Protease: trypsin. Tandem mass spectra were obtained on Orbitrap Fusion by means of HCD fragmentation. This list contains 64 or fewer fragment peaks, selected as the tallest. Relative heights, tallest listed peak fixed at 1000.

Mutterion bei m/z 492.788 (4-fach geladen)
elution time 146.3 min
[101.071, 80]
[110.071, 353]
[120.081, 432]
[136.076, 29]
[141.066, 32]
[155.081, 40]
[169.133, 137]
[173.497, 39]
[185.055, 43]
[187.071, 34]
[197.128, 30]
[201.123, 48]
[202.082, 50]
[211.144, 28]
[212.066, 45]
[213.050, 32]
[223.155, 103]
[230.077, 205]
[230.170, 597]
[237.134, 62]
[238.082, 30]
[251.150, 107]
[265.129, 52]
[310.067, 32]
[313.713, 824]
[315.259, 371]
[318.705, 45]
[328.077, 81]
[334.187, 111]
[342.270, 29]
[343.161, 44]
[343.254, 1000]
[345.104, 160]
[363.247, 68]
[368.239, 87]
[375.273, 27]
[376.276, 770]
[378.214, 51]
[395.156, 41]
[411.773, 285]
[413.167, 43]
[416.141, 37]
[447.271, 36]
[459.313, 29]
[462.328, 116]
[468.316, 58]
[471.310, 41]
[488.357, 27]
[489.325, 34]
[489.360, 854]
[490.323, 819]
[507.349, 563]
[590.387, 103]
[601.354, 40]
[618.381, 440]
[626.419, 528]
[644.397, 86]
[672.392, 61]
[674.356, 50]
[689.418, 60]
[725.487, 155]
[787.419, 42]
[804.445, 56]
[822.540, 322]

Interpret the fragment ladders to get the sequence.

Taking the precursor at m/z 492.788 with its charge of 4+, we get a neutral mass of 1967.123 Da.

Here is the y series, read from the C-terminus and starting from water plus a proton (19.018):
y1 376.276: +357.258 = K(+229.16)
y2 489.360: +113.084 = L/I
y3 626.419: +137.059 = H
y4 725.487: +99.068 = V
y5 822.540: +97.053 = P
Last y -> MH+ (whole peptide): 1145.59 = a gap, left open

For the b series, read from the N-terminus and start from a proton (1.007):
b1 343.254: +342.247 = L/I with the terminal +229.16
b2 490.323: +147.069 = F
b3 618.381: +128.058 = Q
b4 689.418: +71.037 = A
b5 804.445: +115.027 = D

Across the two ladders, b 804.445 to the complement of y 822.540: 342.15 = a gap, left open

So far the sequence reads [+229.1629]-LFQAD<gap 342.15>PVHLK[+229.1629], with masses in place of the unread parts. Each L may be isoleucine.

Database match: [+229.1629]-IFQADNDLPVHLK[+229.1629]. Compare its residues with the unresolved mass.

- NDL: calculated 342.154, observed 342.15
Whole peptide: calculated 1967.125 Da, measured 1967.123.

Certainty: secure
Fragment matches: 101.071 Q immonium | 110.071 H immonium | 120.081 F immonium | 169.133 internal PV-CO | 187.071 internal AD | 197.128 internal PV | 202.082 internal DN-CO | 211.144 internal LP | 223.155 internal HL-CO | 230.077 internal DN | 230.170 whole tag | 237.134 internal VH | 251.150 internal HL | 313.713 y3++ | 315.259 a1 | 334.187 internal PVH | 343.161 internal NDL | 343.254 b1 | 345.104 internal DND | 363.247 y4++ | 376.276 y1 | 411.773 y5++ | 416.141 internal ADND | 447.271 internal LPVH | 462.328 a2 | 468.316 y6++ | 489.360 y2 | 490.323 b2 | 590.387 a3 | 601.354 b3-NH3 | 618.381 b3 | 626.419 y3 | 672.392 b4-NH3 | 689.418 b4 | 725.487 y4 | 787.419 b5-NH3 | 804.445 b5 | 822.540 y5